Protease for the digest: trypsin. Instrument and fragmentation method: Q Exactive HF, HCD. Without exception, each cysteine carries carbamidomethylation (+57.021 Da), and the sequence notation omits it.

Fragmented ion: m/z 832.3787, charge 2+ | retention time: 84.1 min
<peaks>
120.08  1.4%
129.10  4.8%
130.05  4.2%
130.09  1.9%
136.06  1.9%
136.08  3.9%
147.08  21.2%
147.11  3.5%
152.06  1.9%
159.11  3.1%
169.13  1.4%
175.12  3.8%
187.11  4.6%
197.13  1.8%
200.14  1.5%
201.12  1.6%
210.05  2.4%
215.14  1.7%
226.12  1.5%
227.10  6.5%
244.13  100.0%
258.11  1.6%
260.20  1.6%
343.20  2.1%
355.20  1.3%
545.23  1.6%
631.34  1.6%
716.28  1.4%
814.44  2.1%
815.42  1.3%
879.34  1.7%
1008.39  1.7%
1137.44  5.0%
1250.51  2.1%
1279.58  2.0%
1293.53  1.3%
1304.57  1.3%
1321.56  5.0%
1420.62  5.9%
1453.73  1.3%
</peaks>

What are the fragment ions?
130.05 (y1-NH3), 136.08 (imm Y), 147.08 (y1), 169.13 (internal VP-CO), 197.13 (internal VP), 226.12 (y2-H2O), 227.10 (y2-NH3), 244.13 (y2), 343.20 (y3), 545.23 (b5), 716.28 (b7), 879.34 (b8), 1008.39 (b9), 1137.44 (b10), 1250.51 (b11), 1321.56 (b12), 1420.62 (b13)

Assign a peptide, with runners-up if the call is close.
{"KEGDDGNYEELAVPQ": 0.99}

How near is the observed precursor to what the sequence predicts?
The mass error is +3.3 ppm, as the calculated m/z is 832.3759.

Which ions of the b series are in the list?
b5, b7, b8, b9, b10, b11, b12 and b13.

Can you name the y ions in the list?
y1, y2 and y3.